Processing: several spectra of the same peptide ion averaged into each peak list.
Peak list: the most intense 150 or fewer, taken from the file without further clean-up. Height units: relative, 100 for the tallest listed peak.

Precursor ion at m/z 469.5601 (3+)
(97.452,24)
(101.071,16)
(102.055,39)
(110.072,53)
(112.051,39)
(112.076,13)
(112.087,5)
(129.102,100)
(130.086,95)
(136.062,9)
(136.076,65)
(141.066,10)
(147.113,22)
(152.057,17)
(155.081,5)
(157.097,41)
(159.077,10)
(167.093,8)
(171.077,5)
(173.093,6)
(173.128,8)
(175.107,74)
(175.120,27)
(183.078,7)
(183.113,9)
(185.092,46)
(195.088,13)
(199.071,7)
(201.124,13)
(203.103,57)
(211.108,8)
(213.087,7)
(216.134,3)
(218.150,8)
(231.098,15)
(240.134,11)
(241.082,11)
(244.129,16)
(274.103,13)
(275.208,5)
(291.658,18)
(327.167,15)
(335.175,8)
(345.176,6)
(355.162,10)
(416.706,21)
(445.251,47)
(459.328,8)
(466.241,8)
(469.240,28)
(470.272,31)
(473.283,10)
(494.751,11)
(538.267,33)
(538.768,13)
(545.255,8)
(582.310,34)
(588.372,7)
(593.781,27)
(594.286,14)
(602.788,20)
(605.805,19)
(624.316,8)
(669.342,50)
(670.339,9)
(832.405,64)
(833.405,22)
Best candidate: TTESGVYSHGVNR (confidence 0.99)
PTMs: none
Chemical formula: C58H91N19O22
Theoretical neutral mass: 1405.6586 Da
Share of listed intensity explained: 66%
Bond coverage: 9 of 12
Protein: 2,3-diketo-L-gulonate reductase (dlgD, P37672)
Protein's organism: Escherichia coli
Order taken from the database: G10-N12
Marked peaks:
mz,ion
102.055,imm E
110.072,imm H
112.087,imm R-NH3
129.102,internal-GV-CO
136.076,imm Y
157.097,internal-GV
167.093,internal-HG-CO
175.107,a2
175.120,y1
185.092,b2-H2O
195.088,internal-HG
203.103,b2
213.087,internal-TE-H2O
231.098,internal-TE
244.129,internal-SGV
274.103,internal-ESG
291.658,y5^2
335.175,y6^2
416.706,y7^2
445.251,y4
466.241,y8^2
494.751,y9^2
538.267,y10^2
538.768,y10^2 M+1
582.310,y5
593.781,y11-H2O^2
594.286,y11-H2O^2 M+1
602.788,y11^2
669.342,y6
670.339,y6 M+1
832.405,y7
833.405,y7 M+1

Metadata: The material is from Escherichia coli. Fragmentation | HCD.